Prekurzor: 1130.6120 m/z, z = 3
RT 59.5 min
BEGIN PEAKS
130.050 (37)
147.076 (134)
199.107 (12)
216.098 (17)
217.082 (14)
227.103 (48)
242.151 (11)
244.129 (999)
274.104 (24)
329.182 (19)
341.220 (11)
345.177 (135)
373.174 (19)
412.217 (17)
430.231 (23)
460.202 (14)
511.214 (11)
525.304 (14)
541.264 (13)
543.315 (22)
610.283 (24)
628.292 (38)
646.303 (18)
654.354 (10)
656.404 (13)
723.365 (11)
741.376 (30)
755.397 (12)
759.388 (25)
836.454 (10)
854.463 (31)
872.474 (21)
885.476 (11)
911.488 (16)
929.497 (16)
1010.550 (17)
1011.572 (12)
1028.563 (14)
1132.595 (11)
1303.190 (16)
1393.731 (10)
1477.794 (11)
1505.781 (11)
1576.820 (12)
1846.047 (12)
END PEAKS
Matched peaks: 147.076 -> y1 +Q, 244.129 -> y2 +P, 345.177 -> y3 +T, 217.082 -> b2 +SE, 274.104 -> b3 +G, 373.174 -> b4 +V, 460.202 -> b5 +S, 646.303 -> b7 +SV, 759.388 -> b8 +L, 872.474 -> b9 +L, 929.497 -> b10 +G, 1028.563 -> b11 +V, 1132.595 -> b23++, 130.050 -> y1-NH3, 227.103 -> y2-NH3, 628.292 -> b7-H2O, 741.376 -> b8-H2O, 854.463 -> b9-H2O, 911.488 -> b10-H2O, 1010.550 -> b11-H2O, 199.107 -> internal TP, 216.098 -> internal SQ, 242.151 -> internal QL, 329.182 -> internal LSQ, 341.220 -> internal LQV, 430.231 -> internal SQLT
Match: SEGVSSVLLGVSSAEQLIEHLGALQVLSQLTPQ (very likely)
Modified residues: none
Theoretical neutral mass: 3388.8090 Da
Error: +1.5 ppm
Share of listed intensity explained: 87%
Bond coverage: 13 of 32
Source protein: Voltage-gated potassium channel subunit beta-3 (KCNAB3, O43448)
Protein's organism: Homo sapiens

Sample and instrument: The sample was obtained from Homo sapiens. Fragmented using HCD.